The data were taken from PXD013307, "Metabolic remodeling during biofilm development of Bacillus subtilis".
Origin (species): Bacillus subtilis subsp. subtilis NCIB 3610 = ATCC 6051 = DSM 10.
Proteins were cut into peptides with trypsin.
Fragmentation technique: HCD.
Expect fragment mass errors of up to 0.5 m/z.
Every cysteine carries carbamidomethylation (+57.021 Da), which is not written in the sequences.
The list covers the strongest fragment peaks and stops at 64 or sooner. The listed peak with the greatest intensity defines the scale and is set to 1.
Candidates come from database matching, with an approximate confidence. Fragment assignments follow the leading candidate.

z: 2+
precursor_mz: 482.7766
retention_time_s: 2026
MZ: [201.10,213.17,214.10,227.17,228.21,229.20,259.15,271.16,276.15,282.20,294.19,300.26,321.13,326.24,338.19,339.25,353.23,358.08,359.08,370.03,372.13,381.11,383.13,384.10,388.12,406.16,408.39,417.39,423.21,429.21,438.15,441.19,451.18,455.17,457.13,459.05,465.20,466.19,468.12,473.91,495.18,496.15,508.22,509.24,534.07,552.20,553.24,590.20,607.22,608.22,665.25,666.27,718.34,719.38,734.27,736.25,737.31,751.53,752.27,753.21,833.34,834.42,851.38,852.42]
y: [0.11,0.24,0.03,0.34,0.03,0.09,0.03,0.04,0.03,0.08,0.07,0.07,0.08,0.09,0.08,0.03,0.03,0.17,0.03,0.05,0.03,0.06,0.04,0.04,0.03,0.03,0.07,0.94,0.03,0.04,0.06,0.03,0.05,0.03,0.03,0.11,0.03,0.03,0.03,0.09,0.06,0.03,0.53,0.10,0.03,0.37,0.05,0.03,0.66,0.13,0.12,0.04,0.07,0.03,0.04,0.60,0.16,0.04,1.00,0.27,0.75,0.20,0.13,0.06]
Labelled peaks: 294.19 is y2, 381.11 is y3, 438.15 is y4, 495.18 is y5, 552.20 is y6, 665.25 is y7, 752.27 is y8, 851.38 is y9, 213.17 is b2, 300.26 is b3, 276.15 is y2-H2O, 734.27 is y8-H2O, 282.20 is b3-H2O, 473.91 is parent-H2O++, 553.24 is y6 13C, 666.27 is y7 13C, 753.21 is y8 13C, 852.42 is y9 13C
Best hit: IVSLGGGSFK, probability 99%
Mods: none; Monoisotopic mass: 963.5389 Da; Bonds covered: 8 of 9; Protein: Shikimate kinase (aroK, P37944); Protein positions: 85-94; Organism: Bacillus subtilis; Residues whose order the peaks leave open: F9-K10